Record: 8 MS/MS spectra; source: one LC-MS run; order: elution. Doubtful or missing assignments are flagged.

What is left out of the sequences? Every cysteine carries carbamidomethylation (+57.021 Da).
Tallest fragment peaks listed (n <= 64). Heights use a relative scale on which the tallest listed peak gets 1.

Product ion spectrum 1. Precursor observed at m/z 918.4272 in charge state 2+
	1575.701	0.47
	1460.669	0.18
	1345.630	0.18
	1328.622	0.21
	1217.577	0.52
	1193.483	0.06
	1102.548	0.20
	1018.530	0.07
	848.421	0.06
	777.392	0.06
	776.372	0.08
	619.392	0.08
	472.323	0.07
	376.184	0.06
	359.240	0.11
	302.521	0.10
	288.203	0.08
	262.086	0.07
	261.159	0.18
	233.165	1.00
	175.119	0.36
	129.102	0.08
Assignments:
ion	m/z
y1 +R	175.119
y2 +L	288.203
y3 +A	359.240
y4 +L	472.323
y5 +F	619.392
y10	1102.548
y11 +D	1217.577
y12 +Q	1345.630
y13 +D	1460.669
y14 +D	1575.701
b2 +FI	261.159
b3 +D	376.184
y12-NH3	1328.622
a2	233.165
Sequences that fit: {"FIDDQDN[-17.0265]GAEEFLALR": "more likely than not, 70%"}

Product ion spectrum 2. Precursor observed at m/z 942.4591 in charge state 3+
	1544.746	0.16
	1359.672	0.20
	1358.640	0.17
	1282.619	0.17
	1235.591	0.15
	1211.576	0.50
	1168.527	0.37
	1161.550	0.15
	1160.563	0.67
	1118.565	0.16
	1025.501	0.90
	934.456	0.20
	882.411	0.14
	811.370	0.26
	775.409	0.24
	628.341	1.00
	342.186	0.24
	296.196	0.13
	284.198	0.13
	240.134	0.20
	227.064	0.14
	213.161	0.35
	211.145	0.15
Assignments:
ion	m/z
y5	628.341
y6 +F	775.409
y8 +SY	1025.501
y9 +W	1211.576
y10 +F	1358.640
b3 +RAN	342.186
b8	811.370
b9 +A	882.411
b12 +GTQ	1168.527
y15-H2O++	934.456
int(PL)	211.145
Sequences that fit: {"RANPEAGDAGTQIGQFWSYFPLQDR with an M+1 precursor": "highly likely, 90%"}

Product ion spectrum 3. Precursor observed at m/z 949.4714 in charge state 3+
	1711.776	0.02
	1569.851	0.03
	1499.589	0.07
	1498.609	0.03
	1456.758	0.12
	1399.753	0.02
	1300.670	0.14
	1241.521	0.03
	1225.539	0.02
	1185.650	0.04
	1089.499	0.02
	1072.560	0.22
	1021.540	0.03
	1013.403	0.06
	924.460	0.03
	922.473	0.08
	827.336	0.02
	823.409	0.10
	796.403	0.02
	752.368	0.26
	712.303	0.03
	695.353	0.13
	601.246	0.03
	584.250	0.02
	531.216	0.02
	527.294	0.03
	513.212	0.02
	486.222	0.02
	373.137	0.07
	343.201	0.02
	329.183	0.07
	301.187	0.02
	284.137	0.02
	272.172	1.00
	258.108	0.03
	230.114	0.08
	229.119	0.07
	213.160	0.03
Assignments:
ion	m/z
y2 +PR	272.172
y7	695.353
y8 +G	752.368
y9 +A	823.409
y10 +V	922.473
y11 +V	1021.540
b2 +IV	213.160
b7	796.403
b8 +Q	924.460
b11 +DAD	1225.539
int(DL)	229.119
int(DAA)	258.108
int(PW)	284.137
int(DAAD)	373.137
int(PWND)	513.212
int(PWNDA)	584.250
int(PWNDAQ)	712.303
Sequences that fit: {"IVPWNDAQDADLDAADLVVAGPGPGDPR with an M+2 precursor": "highly likely, 90%"}

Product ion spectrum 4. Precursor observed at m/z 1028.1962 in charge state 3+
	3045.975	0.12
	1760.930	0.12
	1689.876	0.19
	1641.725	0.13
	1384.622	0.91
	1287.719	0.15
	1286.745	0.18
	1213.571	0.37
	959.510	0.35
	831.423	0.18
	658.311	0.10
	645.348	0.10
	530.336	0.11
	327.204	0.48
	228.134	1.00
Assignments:
ion	m/z
y4	530.336
y5 +D	645.348
y7 +AD	831.423
y8 +K	959.510
y11 +TLL	1286.745
y15	1689.876
y16 +A	1760.930
b2 +NL	228.134
b3 +V	327.204
Sequences that fit: {"NLVGNYITSLDMAGCSVTLLKADDELLR with an M+1 precursor": "highly likely, 85%"}

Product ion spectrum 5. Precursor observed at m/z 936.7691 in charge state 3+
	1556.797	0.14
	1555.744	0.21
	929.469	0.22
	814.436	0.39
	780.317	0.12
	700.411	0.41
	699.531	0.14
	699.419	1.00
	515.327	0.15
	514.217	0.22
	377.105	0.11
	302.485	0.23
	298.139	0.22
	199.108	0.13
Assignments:
ion	m/z
y5	515.327
y7 +PS	699.419
y8 +D	814.436
y9 +D	929.469
y15	1555.744
b6	780.317
b3-H2O	298.139
int(PT)	199.108
Sequences that fit: {"DSLWDYPDLM[+15.9949]PTAEDIDDPSGLVAR with an M+1 precursor": "highly likely, 90%"}

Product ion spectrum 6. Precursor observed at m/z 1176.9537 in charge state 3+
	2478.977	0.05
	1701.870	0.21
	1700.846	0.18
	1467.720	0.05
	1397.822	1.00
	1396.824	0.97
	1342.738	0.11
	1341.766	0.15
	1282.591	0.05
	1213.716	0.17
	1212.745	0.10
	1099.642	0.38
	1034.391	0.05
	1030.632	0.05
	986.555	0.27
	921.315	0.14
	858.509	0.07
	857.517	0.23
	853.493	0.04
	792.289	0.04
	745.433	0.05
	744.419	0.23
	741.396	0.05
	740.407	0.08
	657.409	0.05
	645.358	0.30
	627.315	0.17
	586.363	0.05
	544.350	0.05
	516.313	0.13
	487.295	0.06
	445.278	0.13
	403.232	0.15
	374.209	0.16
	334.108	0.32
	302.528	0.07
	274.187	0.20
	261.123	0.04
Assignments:
ion	m/z
y2 +VR	274.187
y3 +E	403.232
y4 +L	516.313
y5 +E	645.358
y6 +V	744.419
y7 +L	857.517
y8 +E	986.555
y9 +L	1099.642
y11 +EI	1341.766
y14 +DDE	1700.846
b13	1396.824
b6-H2O	627.315
b7-H2O	740.407
b7-NH3	741.396
b8-H2O	853.493
int(PY)	261.123
int(SDM)	334.108
int(PYL)	374.209
int(PYLL)	487.295
int(PYLLV)	586.363
b13 13C	1397.822
Sequences that fit: {"Q[+0.9840]VGVPYLLVALNKSDMVDDEEILELVELEVR": "about even, 45%", "QVGVPYLLVALN[+0.9840]KSDMVDDEEILELVELEVR": "less likely, 30%", "QVGVPYLLVALNKSDMVDDEEILELVELEVR with an M+1 precursor": "less likely, 15%"}
The extra dalton could be deamidation or an isotope peak.

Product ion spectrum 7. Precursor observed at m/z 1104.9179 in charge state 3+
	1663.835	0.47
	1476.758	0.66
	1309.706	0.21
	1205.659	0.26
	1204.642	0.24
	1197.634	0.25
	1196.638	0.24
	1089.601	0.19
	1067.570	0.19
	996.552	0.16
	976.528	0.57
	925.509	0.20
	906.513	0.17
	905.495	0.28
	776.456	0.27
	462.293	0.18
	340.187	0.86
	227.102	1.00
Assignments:
ion	m/z
y4	462.293
y7 +SNL	776.456
y8 +E	905.495
y9 +A	976.528
y10 +L	1089.601
y11 +D	1204.642
y15	1476.758
b10	925.509
b11 +A	996.552
b12 +A	1067.570
b13 +Q[+0.9840]	1196.638
b14 +L	1309.706
int(PE)	227.102
int(Q[+0.9840]LP)	340.187
b13 13C	1197.634
Sequences that fit: {"AASGQVINALAAQ[+0.9840]LPELWGGSADLAESNLTTIK with an M+2 precursor": "more likely than not, 70%", "AASGQVINALAAQLPELWGGSADLAESNLTTIK with an M+3 precursor": "less likely, 20%"}
The extra dalton could be deamidation or an isotope peak.

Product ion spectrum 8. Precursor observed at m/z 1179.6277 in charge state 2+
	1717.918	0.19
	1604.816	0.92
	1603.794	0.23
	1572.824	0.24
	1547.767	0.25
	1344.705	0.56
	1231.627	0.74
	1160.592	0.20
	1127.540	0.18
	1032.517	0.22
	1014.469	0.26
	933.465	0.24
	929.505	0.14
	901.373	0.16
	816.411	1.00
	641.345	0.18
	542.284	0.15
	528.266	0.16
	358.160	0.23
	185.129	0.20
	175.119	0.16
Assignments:
ion	m/z
y8	816.411
y9 +I	929.505
y15	1603.794
b2 +AI	185.129
b5 +LED	542.284
b6 +V	641.345
int(LED)	358.160
Sequences that fit: {"AILEDVLGPIMFEIPSAEDVAK with an M+1 precursor": "highly likely, 90%"}

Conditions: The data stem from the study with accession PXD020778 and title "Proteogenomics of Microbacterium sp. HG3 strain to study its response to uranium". The sample analysed here came from Microbacterium sp. Enzymatic digestion was performed using trypsin. The mass spectrometer used for acquisition was Q Exactive HF.